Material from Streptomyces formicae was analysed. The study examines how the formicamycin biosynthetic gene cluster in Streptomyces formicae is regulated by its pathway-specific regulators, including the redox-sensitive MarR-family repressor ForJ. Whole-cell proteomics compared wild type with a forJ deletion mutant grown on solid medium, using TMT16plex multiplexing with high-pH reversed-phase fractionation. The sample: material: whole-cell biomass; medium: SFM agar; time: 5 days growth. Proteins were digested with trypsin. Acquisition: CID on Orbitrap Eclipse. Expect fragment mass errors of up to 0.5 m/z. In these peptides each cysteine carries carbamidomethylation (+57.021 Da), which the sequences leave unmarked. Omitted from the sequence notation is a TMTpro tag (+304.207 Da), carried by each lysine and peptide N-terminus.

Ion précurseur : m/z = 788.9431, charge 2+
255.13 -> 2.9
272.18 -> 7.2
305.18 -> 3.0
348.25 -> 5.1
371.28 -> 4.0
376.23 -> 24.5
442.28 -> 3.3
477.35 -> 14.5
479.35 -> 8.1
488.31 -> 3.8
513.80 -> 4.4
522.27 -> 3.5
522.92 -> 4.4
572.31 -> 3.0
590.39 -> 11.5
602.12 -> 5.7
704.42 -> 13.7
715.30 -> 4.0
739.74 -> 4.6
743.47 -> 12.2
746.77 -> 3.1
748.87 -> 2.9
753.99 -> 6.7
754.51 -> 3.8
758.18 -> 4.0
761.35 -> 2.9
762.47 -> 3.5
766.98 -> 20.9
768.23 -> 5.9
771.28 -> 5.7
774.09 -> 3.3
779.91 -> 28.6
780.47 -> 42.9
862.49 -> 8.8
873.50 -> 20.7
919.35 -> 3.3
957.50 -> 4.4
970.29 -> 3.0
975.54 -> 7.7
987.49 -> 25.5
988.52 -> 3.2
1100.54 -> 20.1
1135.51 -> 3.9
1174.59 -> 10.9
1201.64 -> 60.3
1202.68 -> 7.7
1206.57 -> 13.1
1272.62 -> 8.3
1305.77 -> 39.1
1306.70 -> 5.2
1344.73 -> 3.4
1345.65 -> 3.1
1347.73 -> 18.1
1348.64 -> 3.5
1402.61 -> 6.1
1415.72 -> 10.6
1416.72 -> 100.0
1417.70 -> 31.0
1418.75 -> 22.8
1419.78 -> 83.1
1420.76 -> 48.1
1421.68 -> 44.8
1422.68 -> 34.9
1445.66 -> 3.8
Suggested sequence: ATLNGTLCAVPR
Est. probability: 0.99
Other contenders: -
Modified residues: only the fixed ones; Calculated mass: 1575.8728 Da; Matched intensity: 38%; Bond coverage: 10 of 11; From protein: Serine--tRNA ligase (serS, A0ABY3X2E1); Location: 377-388; Protein's organism: Streptomyces formicae; Specificity: one end was not made by the enzyme; Order not fixed by the main ion series: P11-R12
Ions assigned:
255.13 -> 2.9 <y2-NH3>
272.18 -> 7.2 <y2>
305.18 -> 3.0 <?>
348.25 -> 5.1 <a1>
371.28 -> 4.0 <y3>
376.23 -> 24.5 <b1>
442.28 -> 3.3 <y4>
477.35 -> 14.5 <b2>
479.35 -> 8.1 <?>
488.31 -> 3.8 <?>
513.80 -> 4.4 <?>
522.27 -> 3.5 <?>
522.92 -> 4.4 <?>
572.31 -> 3.0 <b3-H2O>
590.39 -> 11.5 <b3>
602.12 -> 5.7 <?>
704.42 -> 13.7 <b4>
715.30 -> 4.0 <y6>
739.74 -> 4.6 <?>
743.47 -> 12.2 <b5-H2O>
746.77 -> 3.1 <?>
748.87 -> 2.9 <?>
753.99 -> 6.7 <?>
754.51 -> 3.8 <?>
758.18 -> 4.0 <?>
761.35 -> 2.9 <b5>
762.47 -> 3.5 <?>
766.98 -> 20.9 <?>
768.23 -> 5.9 <?>
771.28 -> 5.7 <?>
774.09 -> 3.3 <?>
779.91 -> 28.6 <p-H2O²⁺>
780.47 -> 42.9 <?>
862.49 -> 8.8 <b6>
873.50 -> 20.7 <y8>
919.35 -> 3.3 <?>
957.50 -> 4.4 <b7-H2O>
970.29 -> 3.0 <?>
975.54 -> 7.7 <b7>
987.49 -> 25.5 <y9>
988.52 -> 3.2 <y9 13C>
1100.54 -> 20.1 <y10>
1135.51 -> 3.9 <b8>
1174.59 -> 10.9 <?>
1201.64 -> 60.3 <y11>
1202.68 -> 7.7 <y11 13C>
1206.57 -> 13.1 <b9>
1272.62 -> 8.3 <?>
1305.77 -> 39.1 <b10>
1306.70 -> 5.2 <b10 13C>
1344.73 -> 3.4 <?>
1345.65 -> 3.1 <?>
1347.73 -> 18.1 <?>
1348.64 -> 3.5 <?>
1402.61 -> 6.1 <?>
1415.72 -> 10.6 <?>
1416.72 -> 100.0 <?>
1417.70 -> 31.0 <?>
1418.75 -> 22.8 <?>
1419.78 -> 83.1 <?>
1420.76 -> 48.1 <?>
1421.68 -> 44.8 <?>
1422.68 -> 34.9 <?>
1445.66 -> 3.8 <?>